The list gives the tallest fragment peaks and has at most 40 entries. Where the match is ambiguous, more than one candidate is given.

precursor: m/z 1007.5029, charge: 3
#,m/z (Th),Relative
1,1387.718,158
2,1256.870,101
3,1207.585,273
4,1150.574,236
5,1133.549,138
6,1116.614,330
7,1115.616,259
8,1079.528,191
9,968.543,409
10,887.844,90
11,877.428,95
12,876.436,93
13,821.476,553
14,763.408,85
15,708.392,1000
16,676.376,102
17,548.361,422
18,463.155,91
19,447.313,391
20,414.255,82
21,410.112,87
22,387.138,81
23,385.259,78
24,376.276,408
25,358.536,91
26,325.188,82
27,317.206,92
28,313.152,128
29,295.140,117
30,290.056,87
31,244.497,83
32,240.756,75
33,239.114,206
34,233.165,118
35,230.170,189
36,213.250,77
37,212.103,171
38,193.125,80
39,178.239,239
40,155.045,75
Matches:
* HTGPGILSMANAGPNTNGSQFFIC(cam)TAK(tmt) (0.99)
PTMs: carbamidomethylation on C24 and a TMT 6/10/11-plex tag on K27; Monoisotopic mass: 3019.4847 Da; Precursor mass error: +0.7 ppm; Bond coverage: 14 of 26; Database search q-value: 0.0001; Residues whose order the peaks leave open: H1-T2, G3-L7, M9-N11, P14-N17, G18-Q20
Assigned peaks:
- 212.103: internal PN
- 230.170: intact tag
- 239.114: b2
- 295.140: internal PNT-H2O
- 313.152: internal PNT
- 325.188: internal GPGI
- 376.276: y1
- 447.313: y2
- 548.361: y3
- 676.376: b7
- 708.392: y4
- 763.408: b8
- 821.476: y5
- 876.436: b9-H2O
- 968.543: y6
- 1079.528: b11
- 1115.616: y7
- 1116.614: y7 13C
- 1133.549: b12-NH3
- 1150.574: b12
- 1207.585: b13
- 1387.718: y10

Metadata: The sample material stems from Felis catus. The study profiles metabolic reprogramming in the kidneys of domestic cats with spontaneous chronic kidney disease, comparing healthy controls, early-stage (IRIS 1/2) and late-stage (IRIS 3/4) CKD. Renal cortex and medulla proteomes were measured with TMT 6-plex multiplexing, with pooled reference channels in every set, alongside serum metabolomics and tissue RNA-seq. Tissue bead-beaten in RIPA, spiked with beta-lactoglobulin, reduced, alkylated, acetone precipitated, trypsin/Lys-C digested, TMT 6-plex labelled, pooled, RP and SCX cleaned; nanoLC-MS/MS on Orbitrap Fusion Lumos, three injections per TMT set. Conditions of this sample: material: kidney medulla. The protease here was trypsin. The instrument was Orbitrap Fusion Lumos.